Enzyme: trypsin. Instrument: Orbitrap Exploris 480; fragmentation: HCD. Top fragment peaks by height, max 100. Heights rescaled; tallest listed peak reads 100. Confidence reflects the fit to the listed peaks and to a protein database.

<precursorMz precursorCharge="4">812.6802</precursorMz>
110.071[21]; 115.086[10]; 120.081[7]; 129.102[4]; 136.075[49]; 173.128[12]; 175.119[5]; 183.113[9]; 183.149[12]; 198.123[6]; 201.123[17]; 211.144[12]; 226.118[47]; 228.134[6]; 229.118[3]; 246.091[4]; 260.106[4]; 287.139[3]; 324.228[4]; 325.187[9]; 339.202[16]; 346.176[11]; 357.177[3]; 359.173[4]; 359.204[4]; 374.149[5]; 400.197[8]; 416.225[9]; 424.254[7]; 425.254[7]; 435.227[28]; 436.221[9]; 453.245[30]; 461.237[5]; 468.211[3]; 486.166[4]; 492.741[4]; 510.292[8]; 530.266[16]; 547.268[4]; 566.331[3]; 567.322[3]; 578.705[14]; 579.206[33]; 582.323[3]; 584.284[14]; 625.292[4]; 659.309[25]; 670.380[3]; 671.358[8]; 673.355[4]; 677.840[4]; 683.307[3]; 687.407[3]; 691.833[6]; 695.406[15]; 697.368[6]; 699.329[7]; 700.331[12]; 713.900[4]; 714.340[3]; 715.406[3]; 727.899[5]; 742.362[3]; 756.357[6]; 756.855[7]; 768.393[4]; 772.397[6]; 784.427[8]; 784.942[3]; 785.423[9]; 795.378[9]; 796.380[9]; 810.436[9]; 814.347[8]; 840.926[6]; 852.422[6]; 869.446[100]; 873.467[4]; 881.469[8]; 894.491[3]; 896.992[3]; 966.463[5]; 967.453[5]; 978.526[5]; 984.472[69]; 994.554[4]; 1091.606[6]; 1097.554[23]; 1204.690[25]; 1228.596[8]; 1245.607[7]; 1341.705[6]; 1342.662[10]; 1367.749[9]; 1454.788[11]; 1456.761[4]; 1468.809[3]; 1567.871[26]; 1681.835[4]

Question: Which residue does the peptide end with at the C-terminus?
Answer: R, that is, arginine.

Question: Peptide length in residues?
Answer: Residue count: 29.

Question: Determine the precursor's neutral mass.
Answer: 3246.692 Da, calculated as (m/z − 1.00728) × 4.

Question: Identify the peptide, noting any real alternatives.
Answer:
#1 VTYPIIADPNKEIIPQLNMIDPIENGPSR - 99%

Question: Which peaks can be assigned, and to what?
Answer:
  136.075 imm. Y
  173.128 a2
  175.119 y1
  183.113 b2-H2O
  183.149 PI-CO internal
  198.123 PQ-CO internal
  201.123 b2
  211.144 PI internal
  226.118 PQ internal
  228.134 LN internal
  229.118 ID internal
  246.091 NM internal
  324.228 PII internal
  339.202 IPQ internal
  346.176 b3-H2O
  357.177 IEN internal
  359.173 LNM internal
  359.204 y3
  416.225 y4
  435.227 y8++
  453.245 PQLN internal
  461.237 b4
  492.741 y9++
  510.292 PIIAD internal
  530.266 y5
  582.323 PNKEI internal
  584.284 PQLNM internal
  659.309 y6
  671.358 b12++
  687.407 b6
  695.406 PNKEII internal
  697.368 PQLNMI internal
  727.899 b13++
  772.397 y7
  840.926 y15++
  852.422 y8-NH3
  869.446 y8
  873.467 b8
  896.992 b16++
  966.463 y9-H2O
  967.453 y9-NH3
  984.472 y9
  1097.554 y10
  1228.596 y11
  1341.705 b12
  1454.788 b13
  1567.871 b14

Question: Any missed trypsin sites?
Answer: Uncut after K11; total 1.

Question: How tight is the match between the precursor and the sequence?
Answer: Compared with the calculated m/z (812.6812), the error amounts to -1.3 ppm.

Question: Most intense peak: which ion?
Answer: That's y8 at m/z 869.446, in other words the last 8 residues (PIENGPSR), charge 1+.